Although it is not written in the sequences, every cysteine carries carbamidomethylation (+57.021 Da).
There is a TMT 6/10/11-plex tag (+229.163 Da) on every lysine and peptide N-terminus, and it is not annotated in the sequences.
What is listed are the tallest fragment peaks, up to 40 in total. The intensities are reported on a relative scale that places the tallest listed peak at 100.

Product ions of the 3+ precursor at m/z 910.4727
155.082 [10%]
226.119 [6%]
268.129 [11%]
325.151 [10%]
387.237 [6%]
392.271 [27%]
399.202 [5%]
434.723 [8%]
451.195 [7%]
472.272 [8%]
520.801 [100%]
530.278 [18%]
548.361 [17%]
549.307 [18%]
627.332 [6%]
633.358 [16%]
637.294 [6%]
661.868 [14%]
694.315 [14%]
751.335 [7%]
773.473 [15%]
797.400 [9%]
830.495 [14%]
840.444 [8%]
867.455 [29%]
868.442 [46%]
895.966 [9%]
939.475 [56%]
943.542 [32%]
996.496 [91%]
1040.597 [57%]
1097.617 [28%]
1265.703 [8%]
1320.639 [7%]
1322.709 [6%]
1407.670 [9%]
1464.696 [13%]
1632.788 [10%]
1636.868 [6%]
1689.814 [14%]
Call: GEGGPP[Oxidation]GAAGPP[Oxidation]GGSGPAGPP[Oxidation]GP[Oxidation]QGVK
ID confidence: moderate, 70%
Alternative assignments: something else (very weak, 30%)
Observed mass: 2728.396 Da
Labelled peaks: int(GP) = 155.082, int(AGP) = 226.119, int(GPP[Oxidation]) = 268.129, int(GGPP[Oxidation]) = 325.151, y5^2+ = 387.237, y7^2+ = 472.272, y8^2+ = 520.801, b4 = 530.278, y9^2+ = 549.307, b5 = 627.332, y11^2+ = 633.358, y12^2+ = 661.868, y5 = 773.473, b7 = 797.400, y6 = 830.495, a8 = 840.444, y17^2+ = 867.455, b8 = 868.442, y18^2+ = 895.966, b9 = 939.475, y7 = 943.542, b10 = 996.496, y8 = 1040.597, y9 = 1097.617, y11 = 1265.703, b14 = 1320.639, b15 = 1407.670, b16 = 1464.696, b18 = 1632.788, b19 = 1689.814

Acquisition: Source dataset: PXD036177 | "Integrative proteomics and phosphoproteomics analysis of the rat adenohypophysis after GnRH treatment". The sample under study is from Rattus norvegicus. Conditions of this sample: material: adenohypophysis; multiplexed conditions: negative control and GnRH (gonadorelin) treated. Peptides were produced with trypsin as the protease. Instrument: Q Exactive HF; fragmentation: HCD.